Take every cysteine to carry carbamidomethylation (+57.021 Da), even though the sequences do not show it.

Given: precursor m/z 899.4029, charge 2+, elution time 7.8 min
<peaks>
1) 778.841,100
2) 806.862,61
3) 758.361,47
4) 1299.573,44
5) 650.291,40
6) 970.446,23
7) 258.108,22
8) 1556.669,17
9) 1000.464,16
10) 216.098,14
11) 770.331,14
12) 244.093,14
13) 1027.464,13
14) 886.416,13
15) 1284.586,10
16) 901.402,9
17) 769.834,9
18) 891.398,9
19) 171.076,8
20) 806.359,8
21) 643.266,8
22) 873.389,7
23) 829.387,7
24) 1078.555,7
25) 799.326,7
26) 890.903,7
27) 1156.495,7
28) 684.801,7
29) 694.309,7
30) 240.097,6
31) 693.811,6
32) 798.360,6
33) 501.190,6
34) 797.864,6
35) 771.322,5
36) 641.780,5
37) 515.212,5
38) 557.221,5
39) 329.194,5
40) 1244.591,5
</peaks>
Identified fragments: -
Peptide: unknown

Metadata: Organism(s): Rattus norvegicus. Sample details: material: decellularized polycaprolactone fiber reinforced biotube. Enzymatic digestion was performed using trypsin. Setup: Orbitrap Fusion, HCD.